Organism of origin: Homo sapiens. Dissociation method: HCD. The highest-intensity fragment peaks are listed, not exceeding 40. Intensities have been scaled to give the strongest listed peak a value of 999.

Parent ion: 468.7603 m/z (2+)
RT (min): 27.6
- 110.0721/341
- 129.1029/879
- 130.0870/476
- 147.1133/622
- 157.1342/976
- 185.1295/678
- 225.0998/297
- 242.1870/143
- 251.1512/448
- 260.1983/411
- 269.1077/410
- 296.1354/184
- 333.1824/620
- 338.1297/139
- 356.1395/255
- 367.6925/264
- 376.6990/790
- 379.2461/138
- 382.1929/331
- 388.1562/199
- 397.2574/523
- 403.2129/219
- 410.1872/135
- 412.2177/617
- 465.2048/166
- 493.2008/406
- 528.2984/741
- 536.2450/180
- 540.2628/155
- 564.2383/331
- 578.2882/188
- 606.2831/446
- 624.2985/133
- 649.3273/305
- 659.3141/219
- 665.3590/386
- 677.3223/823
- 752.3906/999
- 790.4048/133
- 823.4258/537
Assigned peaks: 147.11 is y1 +K, 260.20 is y2 +L, 397.26 is y3 +H, 528.30 is y4 +M, 665.36 is y5 +H, 333.18 is y5++, 752.39 is y6 +S, 376.70 is y6++, 823.43 is y7 +A, 412.22 is y7++, 185.13 is b2 +IA, 540.26 is b5 +SHM, 677.32 is b6 +H, 790.40 is b7 +L, 129.10 is y1-H2O, 130.09 is y1-NH3, 242.19 is y2-H2O, 379.25 is y3-H2O, 367.69 is y6-H2O++, 403.21 is y7-H2O++, 659.31 is b6-H2O, 157.13 is a2, 649.33 is a6, 225.10 is int(SH), 251.15 is int(HL), 269.11 is int(HM), 296.14 is int(ASH), 338.13 is int(SHM-H2O), 356.14 is int(SHM), 382.19 is int(MHL), 493.20 is int(SHMH), 110.07 is immonium H
First choice: IASHMHLK
Estimated confidence: almost certain
Modified residues: none
Chemical formula: C41H69N13O10S
Calculated monoisotopic mass: 935.5011 Da
Share of listed intensity explained: 89%
Cleavages seen: 7 of 7
Source protein: Protein Wnt-3a (WNT3A, P56704)
Protein's organism: Homo sapiens
Observed mass: 935.506 Da
Residues the ladder does not order: none